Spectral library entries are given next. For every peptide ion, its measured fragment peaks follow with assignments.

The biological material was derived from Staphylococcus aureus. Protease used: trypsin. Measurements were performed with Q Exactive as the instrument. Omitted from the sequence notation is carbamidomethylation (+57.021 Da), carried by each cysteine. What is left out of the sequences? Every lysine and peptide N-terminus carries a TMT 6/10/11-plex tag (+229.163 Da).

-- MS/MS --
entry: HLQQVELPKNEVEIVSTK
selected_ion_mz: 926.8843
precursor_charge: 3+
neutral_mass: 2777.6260
Ion m/z	Height	Ion
155.126	4
173.150	10
175.156	6
188.160	6
230.170	100	whole tag
339.234	18	a1
367.229	71	b1
376.276	23	y1
452.318	6	a2
477.324	16	y2
480.313	38	b2
564.356	52	y3
608.372	28	b3
663.424	32	y4
673.409	5
698.402	4	PKNE internal
708.435	5	a4
736.431	30	b4
747.318	4
765.967	5
776.508	21	y5
807.503	7	a5
835.499	23	b5
887.536	4	y6-H2O
905.551	26	y6
920.879	8	parent-H2O^3
964.541	46	b6
1004.619	16	y7
1039.599	8
1049.632	5
1133.661	7	y8
1138.668	6
1231.710	8
1247.706	10	y9
1275.239	8
1302.251	5
1310.759	11
1531.933	17	b9
1544.891	8
1604.961	4	y10
1645.979	10	b10
1683.981	4
1702.015	72	y11
1747.026	9	a11
1775.023	22	b11
1815.099	20	y12
1872.090	5
1874.089	14	b12
1944.142	14	y13
1975.141	5	a13
2003.132	31	b13
2043.211	10	y14
2116.218	15	b14
2154.246	37	y15-NH3
2171.266	7	y15
2215.287	10	b15
2282.309	9	y16-NH3
2299.327	13	y16
2412.414	14	y17
2550.475	16
2604.489	11
2621.508	39
2735.618	4
2761.620	23
Reliability: high

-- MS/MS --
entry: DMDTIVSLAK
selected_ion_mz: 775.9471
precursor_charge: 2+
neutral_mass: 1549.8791
Ion m/z	Height	Ion
100.101	4
101.071	4
110.072	18
120.081	9
136.076	10
156.077	3
173.149	7
175.119	5
175.156	5
186.087	8
186.153	4
188.160	5
198.076	19
215.139	3	TI internal
229.554	3
230.170	100	whole tag
242.113	3
247.197	3
248.181	18
273.212	7
297.144	4
313.243	4
315.260	4
343.255	7
345.197	40	b1
376.276	63	y1
433.298	3
447.313	37	y2
448.244	7	a2
463.308	3
473.329	5
489.360	4
519.280	6
560.397	21	y3
591.265	91	b3
647.429	61	y4
648.282	7
664.317	4	a4
674.303	9	b4-H2O
692.312	50	b4
713.438	4
715.456	4
746.497	45	y5
753.933	7
761.370	5
787.385	10	b5-H2O
805.397	56	b5
859.581	15	y6
876.469	6	a6
904.465	44	b6
951.469	13
960.629	39	y7
973.485	19	b7-H2O
991.496	32	b7
1075.653	13	y8
1086.570	18	b8-H2O
1104.580	15	b8
1175.618	16	b9
1206.697	11	y9
1321.720	11
1374.748	4
1392.759	19
1435.854	4
1532.879	21
Reliability: high

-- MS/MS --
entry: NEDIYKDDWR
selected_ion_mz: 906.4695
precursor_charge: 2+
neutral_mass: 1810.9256
Ion m/z	Height	Ion
112.087	1	imm R-NH3
155.126	2
173.149	2
175.119	11	y1
175.156	1
188.159	1
230.170	14	whole tag
316.218	2	a1
327.145	2
344.171	4	y2-NH3
344.213	5	b1
361.198	100	y2
445.260	2	a2
473.255	4	b2
476.225	12	y3
588.282	22	b3
591.251	2	y4
670.345	1	y8^2
701.366	5	b4
749.439	1	DIYK internal
751.381	2	YKDD internal
856.451	1
864.474	5
948.509	2	y5
979.494	1
1111.573	3	y6
1164.627	1
1207.628	1	y7-NH3
1221.687	3	b6
1222.572	1
1224.656	14	y7
1238.711	1
1293.615	2
1336.714	14	b7
1339.683	3	y8
1353.738	1
1379.756	1
1433.731	2	b8-H2O
1434.710	1	b8-NH3
1450.732	1
1451.740	43	b8
1468.726	3	y9
1582.769	4
1636.782	3
1637.812	2	b9
1639.792	2
1653.805	7
1733.885	2
1751.898	9
1776.893	1
1793.919	7
Reliability: high

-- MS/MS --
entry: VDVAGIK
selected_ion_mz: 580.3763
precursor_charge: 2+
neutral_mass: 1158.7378
Ion m/z	Height	Ion
110.072	2
155.126	1
173.150	6
175.119	2
175.156	3
176.160	7
186.153	4
187.108	1	DV-CO internal
188.160	6
215.103	2	DV internal
218.150	1
221.160	1
229.167	2
229.186	1
230.170	97	whole tag
248.181	3
286.140	1	DVA internal
288.203	6
301.244	26	a1
315.259	2
329.238	28	b1
343.161	4	DVAG internal
343.254	3
346.265	3
372.281	4
376.276	54	y1
388.255	2
428.251	1
443.262	1
444.265	100	b2
458.281	8
475.344	2
489.360	12	y2
543.334	32	b3
546.381	39	y3
557.345	2
586.375	4	a4
603.402	2
614.371	29	b4
617.418	43	y4
627.402	1
640.351	2
671.392	36	b5
685.406	4
702.471	4
716.486	46	y5
756.482	12	a6
784.476	24	b6
801.505	1
802.487	9
814.487	2	y6-NH3
817.499	3
831.513	39	y6
843.492	1
845.493	1
851.508	1
854.444	3
930.582	18
984.598	5
987.607	4
1001.618	36
1029.671	8
1141.643	1
1141.734	5
Reliability: high

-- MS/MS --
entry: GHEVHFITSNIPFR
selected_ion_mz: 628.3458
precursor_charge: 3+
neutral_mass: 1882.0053
Ion m/z	Height	Ion
102.055	4	imm E
110.072	100	imm H
113.071	25
120.081	18	imm F
141.066	4
158.093	4	y1-NH3
175.119	26	y1
226.155	4
227.103	7
230.170	14	whole tag
233.165	4
237.134	4	VH internal
248.181	4
254.150	7
257.140	8	HF-CO internal
271.176	4
285.135	7	HF internal
288.203	61
340.187	4
369.177	4
376.276	8
396.255	4	a2
419.240	10	y3
424.251	17	b2
430.250	24
489.360	4
490.256	4
515.340	6
518.278	9
525.298	10
543.334	11
553.293	62	b3
589.315	8
603.346	8
624.367	14	a4
646.367	4	y5
652.362	63	b4
674.384	8
690.362	67
704.348	4
713.377	4
731.389	26
733.399	12	y6
741.373	14
759.379	8
761.416	23
761.426	28	a5
784.414	4
789.421	46	b5
802.424	4
805.404	6
812.410	10
817.499	5
830.420	21
834.447	35	y7
876.442	25
908.494	10	a6
936.490	10	b6
947.531	30	y8
989.527	8
1058.532	5
1094.600	29	y9
1203.135	12
1231.653	5	y10
Reliability: fairly high

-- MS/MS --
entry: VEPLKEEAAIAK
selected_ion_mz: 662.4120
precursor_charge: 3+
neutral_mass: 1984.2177
Ion m/z	Height	Ion
101.071	11
104.053	14
110.071	5
133.086	8
143.034	11
143.081	5
173.149	6
200.103	16
230.170	76	whole tag
248.180	11
300.119	4
301.243	16	a1
329.238	23	b1
376.275	42	y1
418.249	16
430.286	8	a2
447.312	29	y2
458.280	36	b2
463.307	52
487.307	4
515.302	9
534.344	31
560.396	17	y3
631.433	15	y4
634.375	7
635.392	32
702.470	18	y5
705.412	9
733.407	100
776.449	6
804.444	70
821.471	6
831.513	9	y6
833.455	6
851.465	23
904.502	7
922.503	10
932.502	42
960.556	10	y7
1025.676	8	b5
1063.543	13
1126.724	4	a6
1154.716	14	b6
1255.764	10	a7
1283.759	28	b7
1317.813	8	y8
1326.800	6	a8
1354.796	20	b8
1397.839	6	a9
1425.833	35	b9
1510.923	5	y10-NH3
1527.957	45	y10
1538.916	18	b10
1609.938	7
1627.971	4
1638.981	6	y11-H2O
1656.991	20	y11
1668.969	5
1670.969	7
1676.985	5
1756.060	15
1810.091	6
1827.096	32
1967.214	6
Reliability: high